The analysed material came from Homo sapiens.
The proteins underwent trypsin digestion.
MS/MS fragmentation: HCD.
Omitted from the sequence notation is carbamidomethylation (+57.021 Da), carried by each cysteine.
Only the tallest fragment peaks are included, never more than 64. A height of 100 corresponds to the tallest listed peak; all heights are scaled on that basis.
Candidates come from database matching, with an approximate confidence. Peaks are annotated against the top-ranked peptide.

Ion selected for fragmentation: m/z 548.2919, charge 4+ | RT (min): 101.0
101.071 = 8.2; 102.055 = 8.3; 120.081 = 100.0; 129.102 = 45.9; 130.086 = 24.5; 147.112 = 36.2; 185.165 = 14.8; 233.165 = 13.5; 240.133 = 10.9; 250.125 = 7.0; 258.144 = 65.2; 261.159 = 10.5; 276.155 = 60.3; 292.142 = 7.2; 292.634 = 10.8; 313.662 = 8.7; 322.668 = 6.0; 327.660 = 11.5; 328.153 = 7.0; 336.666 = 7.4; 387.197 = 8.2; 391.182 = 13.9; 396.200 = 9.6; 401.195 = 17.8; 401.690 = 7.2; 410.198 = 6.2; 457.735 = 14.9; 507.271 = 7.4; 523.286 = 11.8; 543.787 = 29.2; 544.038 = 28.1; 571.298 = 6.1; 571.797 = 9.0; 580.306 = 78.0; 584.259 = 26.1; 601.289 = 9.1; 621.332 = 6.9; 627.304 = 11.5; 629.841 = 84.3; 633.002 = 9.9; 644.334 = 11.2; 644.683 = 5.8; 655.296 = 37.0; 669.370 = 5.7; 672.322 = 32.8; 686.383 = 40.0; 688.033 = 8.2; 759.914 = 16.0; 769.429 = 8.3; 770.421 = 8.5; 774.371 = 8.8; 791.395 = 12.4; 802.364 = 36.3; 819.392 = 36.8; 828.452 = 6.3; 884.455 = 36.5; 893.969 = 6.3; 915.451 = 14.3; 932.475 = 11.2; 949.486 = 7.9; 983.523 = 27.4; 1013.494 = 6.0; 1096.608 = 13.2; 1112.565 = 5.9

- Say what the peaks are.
  101.071 is a1; 102.055 is Imm-E; 120.081 is Imm-F; 129.102 is y1-H2O; 130.086 is y1-NH3; 147.112 is y1; 233.165 is internal FL-CO; 258.144 is y2-H2O; 261.159 is internal FL; 276.155 is y2; 292.142 is b5-H2O(2+); 292.634 is b5-NH3(2+); 327.660 is b6-H2O(2+); 328.153 is b6-NH3(2+); 336.666 is b6(2+); 391.182 is y3; 401.195 is b7-H2O(2+); 401.690 is b7-NH3(2+); 410.198 is b7(2+); 457.735 is b8-H2O(2+); 507.271 is b9-H2O(2+); 523.286 is y10(2+); 543.787 is p-H2O(4+); 544.038 is p-NH3(4+); 571.298 is y11-H2O(2+); 571.797 is y11-NH3(2+); 580.306 is y11(2+); 584.259 is b5-NH3; 601.289 is b5; 621.332 is y12-NH3(2+); 629.841 is y12(2+); 655.296 is b6-NH3; 672.322 is b6; 686.383 is y13(2+); 688.033 is y19(3+); 759.914 is y14(2+); 791.395 is a7; 802.364 is b7-NH3; 819.392 is b7; 915.451 is b8-NH3; 932.475 is b8; 949.486 is b18-NH3(2+)

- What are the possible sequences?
  1. QMRQGAFLVNTARGGLVDEK (prob. 99%)

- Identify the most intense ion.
  m/z: 120.081 | Ion: Imm-F | Description: the immonium ion of phenylalanine

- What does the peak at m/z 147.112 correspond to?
  Peak m/z 147.112 -> y1: the last residue (K), charge 1+.